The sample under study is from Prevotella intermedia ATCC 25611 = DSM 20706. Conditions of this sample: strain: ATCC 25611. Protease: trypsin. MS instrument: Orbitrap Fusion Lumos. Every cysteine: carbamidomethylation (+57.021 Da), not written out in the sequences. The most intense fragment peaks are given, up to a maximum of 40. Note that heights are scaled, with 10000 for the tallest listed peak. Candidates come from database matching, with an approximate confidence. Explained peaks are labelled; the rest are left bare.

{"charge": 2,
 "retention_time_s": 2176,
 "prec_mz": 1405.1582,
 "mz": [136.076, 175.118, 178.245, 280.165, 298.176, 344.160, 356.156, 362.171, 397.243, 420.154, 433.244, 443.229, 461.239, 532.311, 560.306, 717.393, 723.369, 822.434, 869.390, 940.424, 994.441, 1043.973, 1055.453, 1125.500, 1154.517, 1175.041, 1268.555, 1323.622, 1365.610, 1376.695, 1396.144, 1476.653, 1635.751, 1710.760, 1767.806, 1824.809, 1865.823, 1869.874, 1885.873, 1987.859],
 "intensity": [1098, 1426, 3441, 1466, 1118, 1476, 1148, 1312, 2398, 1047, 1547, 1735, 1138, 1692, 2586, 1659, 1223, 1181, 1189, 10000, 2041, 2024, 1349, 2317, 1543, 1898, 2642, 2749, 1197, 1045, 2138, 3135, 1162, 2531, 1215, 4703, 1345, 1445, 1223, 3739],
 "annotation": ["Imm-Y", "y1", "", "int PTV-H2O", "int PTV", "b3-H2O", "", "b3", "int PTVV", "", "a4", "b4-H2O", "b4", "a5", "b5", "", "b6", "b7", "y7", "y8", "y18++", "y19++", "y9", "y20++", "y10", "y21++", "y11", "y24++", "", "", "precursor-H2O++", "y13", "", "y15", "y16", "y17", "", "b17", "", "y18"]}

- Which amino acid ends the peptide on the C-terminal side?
  R = arginine.

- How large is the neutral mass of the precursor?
  Neutral mass: 2808.302 Da; formula: (m/z − 1.00728) × 2.

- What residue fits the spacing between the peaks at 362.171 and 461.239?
  The peaks are 99.068 apart, matching valine (V) with residue mass 99.068.

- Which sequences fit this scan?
  * YPTVVYVYGGPHAHNVDASWNYGSR [99%]

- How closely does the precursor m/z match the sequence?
  The error is -0.9 ppm relative to the theoretical m/z of 1405.1595.

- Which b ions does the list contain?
  b3, b4, b5, b6, b7 and b17.

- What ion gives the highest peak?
  m/z 940.424 = y8; the last 8 residues (ASWNYGSR), charge 1+.